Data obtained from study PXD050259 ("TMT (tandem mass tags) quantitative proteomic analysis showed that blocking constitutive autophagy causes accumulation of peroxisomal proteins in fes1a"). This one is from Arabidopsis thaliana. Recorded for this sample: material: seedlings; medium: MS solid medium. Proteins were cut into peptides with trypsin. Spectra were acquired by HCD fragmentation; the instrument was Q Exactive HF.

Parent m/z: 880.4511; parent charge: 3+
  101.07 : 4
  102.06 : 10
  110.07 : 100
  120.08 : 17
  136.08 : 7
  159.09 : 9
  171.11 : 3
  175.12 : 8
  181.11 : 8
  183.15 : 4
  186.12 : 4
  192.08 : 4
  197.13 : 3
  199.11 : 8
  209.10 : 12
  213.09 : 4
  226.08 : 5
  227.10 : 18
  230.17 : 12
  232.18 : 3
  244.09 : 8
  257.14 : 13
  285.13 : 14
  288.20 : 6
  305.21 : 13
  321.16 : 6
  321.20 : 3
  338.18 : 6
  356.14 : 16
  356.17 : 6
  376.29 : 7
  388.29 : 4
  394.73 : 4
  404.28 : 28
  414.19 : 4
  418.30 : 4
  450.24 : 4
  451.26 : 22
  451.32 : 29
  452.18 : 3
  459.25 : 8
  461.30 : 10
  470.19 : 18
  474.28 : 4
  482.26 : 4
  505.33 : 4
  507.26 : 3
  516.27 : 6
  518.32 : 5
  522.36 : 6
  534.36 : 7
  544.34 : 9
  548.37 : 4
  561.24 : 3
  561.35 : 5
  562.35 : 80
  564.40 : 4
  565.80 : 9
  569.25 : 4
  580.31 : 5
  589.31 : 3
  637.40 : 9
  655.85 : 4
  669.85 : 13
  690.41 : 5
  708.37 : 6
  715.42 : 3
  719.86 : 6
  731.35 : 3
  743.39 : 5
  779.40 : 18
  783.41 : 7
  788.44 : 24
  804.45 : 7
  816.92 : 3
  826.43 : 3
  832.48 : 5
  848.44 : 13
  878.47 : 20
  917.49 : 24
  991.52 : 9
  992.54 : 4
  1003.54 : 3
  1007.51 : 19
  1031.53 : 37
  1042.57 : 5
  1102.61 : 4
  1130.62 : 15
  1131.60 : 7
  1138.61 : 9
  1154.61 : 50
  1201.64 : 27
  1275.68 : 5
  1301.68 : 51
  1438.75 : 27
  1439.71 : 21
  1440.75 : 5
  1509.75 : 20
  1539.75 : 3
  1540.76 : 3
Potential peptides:
* [+304.2071]-VGTPEENVAHFFEVAQEIRY (99%)
Mods: a TMTpro tag on the N-terminus | Monoisotopic mass: 2638.3352 Da | Precursor mass error: -1.4 ppm | Backbone bonds with an ion: 17 of 19 | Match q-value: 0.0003 | Observed mass: 2638.331 Da | Order not shown by the fragments: P4-E5, R19-Y20
Fragment ions: 101.07 = immonium Q, 102.06 = immonium E, 110.07 = immonium H, 120.08 = immonium F, 136.08 = immonium Y, 171.11 = int. VA, 181.11 = int. AH-28, 199.11 = int. TP, 209.10 = int. AH, 226.08 = int. EN-18, 227.10 = int. PE, 244.09 = int. EN, 257.14 = int. HF-28, 285.13 = int. HF, 305.21 = whole tag, 321.16 = y2-17, 338.18 = y2, 356.14 = int. PEE, 356.17 = int. AHF, 376.29 = a1, 404.28 = b1, 451.26 = y3, 461.30 = b2, 470.19 = int. PEEN, 534.36 = a3, 544.34 = b3-18, 561.24 = int. HFFE, 562.35 = b3, 569.25 = int. PEENV, 580.31 = y4, 669.85 = b10(2+), 708.37 = y5, 719.86 = y11(2+), 743.39 = b11(2+), 779.40 = y6, 788.44 = b5, 816.92 = b12(2+), 878.47 = y7, 917.49 = b6, 1003.54 = a7, 1007.51 = y8, 1031.53 = b7, 1201.64 = b9, 1509.75 = y12